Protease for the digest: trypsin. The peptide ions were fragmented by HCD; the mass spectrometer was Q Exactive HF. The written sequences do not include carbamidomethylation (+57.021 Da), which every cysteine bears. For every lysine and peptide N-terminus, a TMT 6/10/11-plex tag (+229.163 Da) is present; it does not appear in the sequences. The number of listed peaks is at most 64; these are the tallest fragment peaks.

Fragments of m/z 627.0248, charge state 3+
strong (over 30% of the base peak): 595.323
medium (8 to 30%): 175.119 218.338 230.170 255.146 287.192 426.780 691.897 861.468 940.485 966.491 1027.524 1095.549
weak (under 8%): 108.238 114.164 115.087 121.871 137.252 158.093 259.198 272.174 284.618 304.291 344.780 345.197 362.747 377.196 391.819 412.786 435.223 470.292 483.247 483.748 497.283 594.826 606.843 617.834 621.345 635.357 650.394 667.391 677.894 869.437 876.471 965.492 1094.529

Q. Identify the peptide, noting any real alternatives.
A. {"KHQSSGEGLPQPR": "almost certain"}

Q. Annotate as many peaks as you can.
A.
- y1-NH3, 158.093
- y1, 175.119
- whole tag, 230.170
- y2-NH3, 255.146
- y2, 272.174
- b2++, 362.747
- b3++, 426.780
- b4++, 470.292
- y4, 497.283
- b7++, 606.843
- precursor-NH3+++, 621.345
- b8++, 635.357
- y6, 667.391
- b9++, 691.897
- y9, 940.485
- y10, 1027.524

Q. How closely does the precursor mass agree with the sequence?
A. Theory gives m/z 627.0232; the error is then +2.6 ppm.

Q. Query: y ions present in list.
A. y1, y2, y4, y6, y9 and y10.

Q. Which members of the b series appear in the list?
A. b2, b3, b4, b7, b8 and b9.

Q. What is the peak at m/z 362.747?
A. The peak at m/z 362.747 belongs to b2++, i.e. the first 2 residues (KH), charge 2+.